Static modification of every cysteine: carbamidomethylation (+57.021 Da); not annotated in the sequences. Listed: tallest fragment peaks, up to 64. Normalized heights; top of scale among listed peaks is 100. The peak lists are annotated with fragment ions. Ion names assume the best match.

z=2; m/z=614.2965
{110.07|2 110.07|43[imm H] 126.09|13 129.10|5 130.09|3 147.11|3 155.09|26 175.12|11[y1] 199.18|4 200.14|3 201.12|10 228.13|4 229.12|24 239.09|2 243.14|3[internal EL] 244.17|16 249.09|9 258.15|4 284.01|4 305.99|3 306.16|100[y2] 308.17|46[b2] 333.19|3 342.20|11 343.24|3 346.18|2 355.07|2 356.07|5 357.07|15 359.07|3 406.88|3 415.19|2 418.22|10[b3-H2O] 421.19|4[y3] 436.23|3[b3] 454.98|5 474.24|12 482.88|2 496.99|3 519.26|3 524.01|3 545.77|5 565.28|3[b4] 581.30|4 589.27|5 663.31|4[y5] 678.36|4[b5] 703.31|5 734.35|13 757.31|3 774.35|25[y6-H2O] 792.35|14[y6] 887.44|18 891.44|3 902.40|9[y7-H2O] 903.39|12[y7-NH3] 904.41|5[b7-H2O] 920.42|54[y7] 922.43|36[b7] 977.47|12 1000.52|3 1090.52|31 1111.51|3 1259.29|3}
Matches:
1) [Acetyl]-HKQELEDMR - favoured, 75%
2) HK[Acetyl]QELEDMR - outside chance, 20%
The doubt is over which residue is modified.
Protein: Coiled-coil domain-containing protein 91 (CCDC91, Q7Z6B0); Residues: 195-203; Observed mass: 1226.578 Da

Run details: The specimen is from Homo sapiens. Proteolysis: trypsin. Fragmentation mode: HCD.